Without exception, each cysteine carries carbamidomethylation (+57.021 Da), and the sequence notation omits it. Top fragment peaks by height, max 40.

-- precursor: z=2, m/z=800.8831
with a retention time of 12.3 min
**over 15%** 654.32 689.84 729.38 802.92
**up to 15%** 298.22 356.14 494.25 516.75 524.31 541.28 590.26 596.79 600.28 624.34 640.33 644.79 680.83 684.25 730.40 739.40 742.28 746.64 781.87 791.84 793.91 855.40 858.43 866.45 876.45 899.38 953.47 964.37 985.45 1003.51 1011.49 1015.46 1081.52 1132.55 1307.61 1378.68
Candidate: PEEIEKEEQAAAEK
P(correct): 0.65
Identified fragments: 1003.51 y9; 1132.55 y10; 356.14 b3; 855.40 b7; 1307.61 b12-H2O; 654.32 b12-H2O^2+

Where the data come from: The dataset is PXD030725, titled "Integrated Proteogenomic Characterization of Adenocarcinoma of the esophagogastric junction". Species of origin: Homo sapiens. Experimental condition: material: esophagogastric junction tissue. enzyme=trypsin. Acquisition was done on autoflex.